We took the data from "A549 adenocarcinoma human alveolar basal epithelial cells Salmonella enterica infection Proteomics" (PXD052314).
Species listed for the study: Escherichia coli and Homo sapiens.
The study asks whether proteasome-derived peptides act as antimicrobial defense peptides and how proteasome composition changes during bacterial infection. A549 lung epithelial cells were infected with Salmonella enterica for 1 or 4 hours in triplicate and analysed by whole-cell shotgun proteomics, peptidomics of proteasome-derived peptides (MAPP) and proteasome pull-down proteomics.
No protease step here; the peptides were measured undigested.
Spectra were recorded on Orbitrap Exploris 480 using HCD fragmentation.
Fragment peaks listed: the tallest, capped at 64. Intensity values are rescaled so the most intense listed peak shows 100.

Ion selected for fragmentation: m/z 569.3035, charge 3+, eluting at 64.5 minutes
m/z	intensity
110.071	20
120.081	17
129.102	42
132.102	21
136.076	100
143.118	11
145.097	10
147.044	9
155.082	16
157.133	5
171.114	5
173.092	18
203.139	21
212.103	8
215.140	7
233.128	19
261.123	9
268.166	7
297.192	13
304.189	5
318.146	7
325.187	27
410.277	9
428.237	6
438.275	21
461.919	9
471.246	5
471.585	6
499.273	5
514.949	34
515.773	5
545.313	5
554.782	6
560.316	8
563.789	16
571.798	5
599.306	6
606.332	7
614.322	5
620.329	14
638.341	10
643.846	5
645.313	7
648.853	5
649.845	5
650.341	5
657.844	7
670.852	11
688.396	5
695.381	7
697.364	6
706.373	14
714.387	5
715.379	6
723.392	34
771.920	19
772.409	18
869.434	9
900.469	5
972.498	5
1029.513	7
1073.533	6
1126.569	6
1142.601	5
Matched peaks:
- y1, 132.102
- y2, 203.139
- y3, 304.189
- y9²⁺, 545.313
- y11²⁺, 638.341
- y13²⁺, 723.392
- y14²⁺, 771.920
- y14³⁺, 514.949
- b2, 261.123
- b3, 318.146
- b11²⁺, 645.313
- y13-H2O²⁺, 714.387
- b10-H2O²⁺, 571.798
- a2, 233.128
- internal PGI, 268.166
- imm(Y), 136.076
Proposed sequence: YPGIADRMQKEITAL (very high)
Chemical formula: C75H124N20O23S
Theoretical neutral mass: 1704.8869 Da
Precursor error: +1.0 ppm
Explained intensity: 39%
Bond coverage: 9 of 14
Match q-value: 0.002